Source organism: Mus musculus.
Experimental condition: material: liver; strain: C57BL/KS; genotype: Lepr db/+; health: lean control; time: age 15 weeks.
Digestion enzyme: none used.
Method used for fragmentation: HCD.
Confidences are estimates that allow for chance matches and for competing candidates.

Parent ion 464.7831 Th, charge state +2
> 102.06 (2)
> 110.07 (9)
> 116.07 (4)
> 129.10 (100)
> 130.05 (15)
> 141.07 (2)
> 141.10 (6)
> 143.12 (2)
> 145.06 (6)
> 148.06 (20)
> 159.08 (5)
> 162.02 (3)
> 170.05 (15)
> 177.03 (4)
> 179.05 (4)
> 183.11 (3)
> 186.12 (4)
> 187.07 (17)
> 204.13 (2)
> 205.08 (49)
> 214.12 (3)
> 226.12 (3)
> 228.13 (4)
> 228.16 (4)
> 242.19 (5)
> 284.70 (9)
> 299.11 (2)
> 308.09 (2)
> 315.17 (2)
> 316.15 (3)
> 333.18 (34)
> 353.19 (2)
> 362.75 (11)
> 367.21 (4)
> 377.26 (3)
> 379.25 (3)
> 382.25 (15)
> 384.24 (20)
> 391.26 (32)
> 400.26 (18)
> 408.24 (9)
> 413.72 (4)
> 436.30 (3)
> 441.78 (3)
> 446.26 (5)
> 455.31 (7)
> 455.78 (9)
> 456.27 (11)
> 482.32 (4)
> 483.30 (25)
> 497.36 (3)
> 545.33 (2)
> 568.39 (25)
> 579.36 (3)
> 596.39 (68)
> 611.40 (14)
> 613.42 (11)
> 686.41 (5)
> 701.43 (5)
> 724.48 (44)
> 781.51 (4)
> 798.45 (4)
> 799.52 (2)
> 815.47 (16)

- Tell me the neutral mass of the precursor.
  That works out to 927.552 Da: (m/z − 1.00728) × 2.

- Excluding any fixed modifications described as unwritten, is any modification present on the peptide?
  No, none.

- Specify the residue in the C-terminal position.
  Glutamate (E).

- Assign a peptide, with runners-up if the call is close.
  INRVIKGE, 99%

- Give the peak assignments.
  {"596.39": "b5", "205.08": "y2", "724.48": "b6", "333.18": "y3", "391.26": "b7^2+", "483.30": "b4", "568.39": "a5", "148.06": "y1", "384.24": "b3", "187.07": "y2-H2O", "815.47": "y7", "130.05": "y1-H2O", "382.25": "b7-H2O^2+", "362.75": "b6^2+", "456.27": "prec-NH3^2+", "408.24": "y7^2+", "455.78": "prec-H2O^2+", "455.31": "a4", "242.19": "IK internal", "701.43": "y6", "446.26": "y4", "228.13": "b2", "367.21": "b3-NH3", "798.45": "y7-NH3", "186.12": "KG internal", "781.51": "b7", "497.36": "RVIK internal", "579.36": "b5-NH3", "316.15": "y3-NH3", "315.17": "y3-H2O", "102.06": "imm. E", "545.33": "y5"}

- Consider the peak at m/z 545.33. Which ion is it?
  The ion observed at m/z 545.33 is y5. It represents the last 5 residues (VIKGE), charge 1+.